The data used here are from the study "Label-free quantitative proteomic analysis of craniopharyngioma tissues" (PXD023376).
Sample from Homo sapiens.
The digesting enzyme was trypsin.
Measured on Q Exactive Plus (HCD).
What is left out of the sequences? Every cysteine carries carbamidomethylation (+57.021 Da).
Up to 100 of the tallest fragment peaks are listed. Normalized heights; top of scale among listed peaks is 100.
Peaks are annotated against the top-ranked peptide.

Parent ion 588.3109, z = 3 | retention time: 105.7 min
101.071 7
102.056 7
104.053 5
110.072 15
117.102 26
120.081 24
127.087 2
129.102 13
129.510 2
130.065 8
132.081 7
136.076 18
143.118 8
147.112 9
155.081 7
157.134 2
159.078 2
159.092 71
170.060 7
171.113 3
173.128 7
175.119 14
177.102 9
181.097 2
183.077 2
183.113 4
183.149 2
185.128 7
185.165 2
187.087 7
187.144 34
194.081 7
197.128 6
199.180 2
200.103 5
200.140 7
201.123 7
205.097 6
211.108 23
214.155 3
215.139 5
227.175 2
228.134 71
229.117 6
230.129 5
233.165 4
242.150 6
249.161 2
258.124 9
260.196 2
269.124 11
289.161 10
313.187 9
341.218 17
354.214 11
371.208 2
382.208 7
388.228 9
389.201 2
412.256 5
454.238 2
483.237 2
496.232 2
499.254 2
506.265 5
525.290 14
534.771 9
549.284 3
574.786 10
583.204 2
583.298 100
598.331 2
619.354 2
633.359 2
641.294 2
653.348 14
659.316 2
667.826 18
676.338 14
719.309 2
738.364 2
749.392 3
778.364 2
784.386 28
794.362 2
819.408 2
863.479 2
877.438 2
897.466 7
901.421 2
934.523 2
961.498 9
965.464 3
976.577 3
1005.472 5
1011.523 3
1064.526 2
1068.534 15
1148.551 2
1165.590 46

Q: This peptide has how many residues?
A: It contains 15 residues.

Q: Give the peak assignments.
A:
175.119: y1 +R
289.161: y2 +N
388.228: y3 +V
525.290: y4 +H
653.348: y5 +Q
784.386: y6 +M
897.466: y7 +I
1011.523: y8 +N
506.265: y8 2+
1068.534: y9 +G
534.771: y9 2+
1165.590: y10 +P
583.298: y10 2+
676.338: y11 2+ +W
228.134: b2 +VQ
341.218: b3 +L
412.256: b4 +A
598.331: b5 +W
371.208: y3-NH3
1148.551: y10-NH3
574.786: y10-NH3 2+
667.826: y11-NH3 2+
211.108: b2-NH3
200.140: a2
127.087: int. PG-CO
155.081: int. PG
157.134: int. LA-CO
185.128: int. LA
214.155: int. QL-CO
230.129: int. AW-CO
242.150: int. QL
258.124: int. AW
269.124: int. PGN
313.187: int. QLA
382.208: int. PGNI
496.232: int. MQHV
101.071: immonium Q
104.053: immonium M
110.072: immonium H
159.092: immonium W

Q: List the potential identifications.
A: VQLAWPGNIMQHVNR - 99%

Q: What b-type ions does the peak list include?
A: b2, b3, b4 and b5.